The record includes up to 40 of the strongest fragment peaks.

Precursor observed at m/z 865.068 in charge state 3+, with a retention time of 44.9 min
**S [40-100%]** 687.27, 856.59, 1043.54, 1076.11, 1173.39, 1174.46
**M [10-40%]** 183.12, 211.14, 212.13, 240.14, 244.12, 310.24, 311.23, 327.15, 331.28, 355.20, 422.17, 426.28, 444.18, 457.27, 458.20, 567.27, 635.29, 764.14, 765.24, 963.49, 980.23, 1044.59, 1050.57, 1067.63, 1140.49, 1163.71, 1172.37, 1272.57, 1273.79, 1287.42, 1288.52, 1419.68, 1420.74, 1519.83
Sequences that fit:
1) ASVDAPPQVNVEVFC(cam)NTSM(ox)EASPK	0.90
Molecular formula: C109H173N29O40S2; Monoisotopic mass: 2592.1836 Da; Share of listed intensity explained: 19%; Backbone bonds with an ion: 7 of 23; Protein match: MAP7 domain-containing protein 3 (MAP7D3, Q8IWC1); Protein positions: 301-324; Order not shown by the fragments: A1-A5, P6-V13, N16-T17, S18-A21, P23-K24
Peak annotations: 244.12 is y2+, 331.28 is y3+, 765.24 is y7+, 980.23 is y9+, 1140.49 is y10+, 1287.42 is y11+, 444.18 is b5+, 963.49 is y9-NH3+, 240.14 is b3-H2O+, 355.20 is b4-H2O+, 426.28 is b5-H2O+, 1288.52 is y11+ M+1

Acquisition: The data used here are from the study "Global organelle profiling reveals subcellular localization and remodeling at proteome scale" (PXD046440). The study covers Homo sapiens and Human coronavirus OC43. Proteins were subjected to digestion with trypsin. Instrument: Orbitrap Fusion Lumos, HCD. Fragment tolerance: 0.5 m/z.